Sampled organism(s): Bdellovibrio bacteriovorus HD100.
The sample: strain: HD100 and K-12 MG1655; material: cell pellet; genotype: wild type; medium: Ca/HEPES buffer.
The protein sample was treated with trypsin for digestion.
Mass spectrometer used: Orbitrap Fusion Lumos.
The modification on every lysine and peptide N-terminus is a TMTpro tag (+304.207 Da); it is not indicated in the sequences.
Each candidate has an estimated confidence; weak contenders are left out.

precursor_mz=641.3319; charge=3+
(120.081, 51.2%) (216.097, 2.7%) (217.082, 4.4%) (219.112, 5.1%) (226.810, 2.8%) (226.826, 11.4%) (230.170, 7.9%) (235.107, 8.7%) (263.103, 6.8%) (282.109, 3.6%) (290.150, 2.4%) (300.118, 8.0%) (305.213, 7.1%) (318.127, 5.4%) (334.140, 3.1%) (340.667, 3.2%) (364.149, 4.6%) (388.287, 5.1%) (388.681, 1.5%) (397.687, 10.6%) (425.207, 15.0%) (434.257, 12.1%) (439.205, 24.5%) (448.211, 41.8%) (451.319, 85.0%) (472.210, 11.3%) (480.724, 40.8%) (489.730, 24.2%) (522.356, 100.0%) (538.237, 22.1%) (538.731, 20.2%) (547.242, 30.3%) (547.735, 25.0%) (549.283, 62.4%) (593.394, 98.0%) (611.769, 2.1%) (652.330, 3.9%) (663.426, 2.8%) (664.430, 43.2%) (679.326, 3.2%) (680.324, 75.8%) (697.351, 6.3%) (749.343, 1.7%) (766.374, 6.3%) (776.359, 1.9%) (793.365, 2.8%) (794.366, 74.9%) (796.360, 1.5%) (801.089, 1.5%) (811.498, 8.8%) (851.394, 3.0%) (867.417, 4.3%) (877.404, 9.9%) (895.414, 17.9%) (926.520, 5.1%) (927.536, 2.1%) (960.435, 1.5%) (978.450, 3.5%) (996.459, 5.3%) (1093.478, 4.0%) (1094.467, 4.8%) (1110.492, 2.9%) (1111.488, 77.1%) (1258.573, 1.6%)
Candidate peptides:
* EDMNTTDFAAAK	very high, 99%
Elemental formula: C70[13C]14H134N16[15N]4O28S; Calculated monoisotopic mass: 1920.9748 Da; Mass error: -0.5 ppm; Intensity explained: 71%; From protein: Uncharacterized protein (Bd2030, Q6MLI0); Protein positions: 242-253; Protein's organism: Bdellovibrio bacteriovorus; Precursor neutral mass: 1920.974 Da
What each peak is:
- 451.32: y1 +K
- 522.36: y2 +A
- 593.39: y3 +A
- 664.43: y4 +A
- 811.50: y5 +F
- 926.52: y6 +D
- 434.26: b1 +E
- 549.28: b2 +D
- 680.32: b3 +M
- 794.37: b4 +N
- 895.41: b5 +T
- 996.46: b6 +T
- 1111.49: b7 +D
- 776.36: b4-H2O
- 877.40: b5-H2O
- 978.45: b6-H2O
- 1093.48: b7-H2O
- 1094.47: b7-NH3
- 652.33: a3
- 766.37: a4
- 867.42: a5
- 216.10: internal NT
- 217.08: internal TD
- 219.11: internal FA
- 235.11: internal DF-CO
- 263.10: internal DF
- 290.15: internal FAA
- 300.12: internal TTD-H2O
- 318.13: internal TTD
- 334.14: internal DFA
- 364.15: internal TDF
- 120.08: imm(F)
- 305.21: whole tag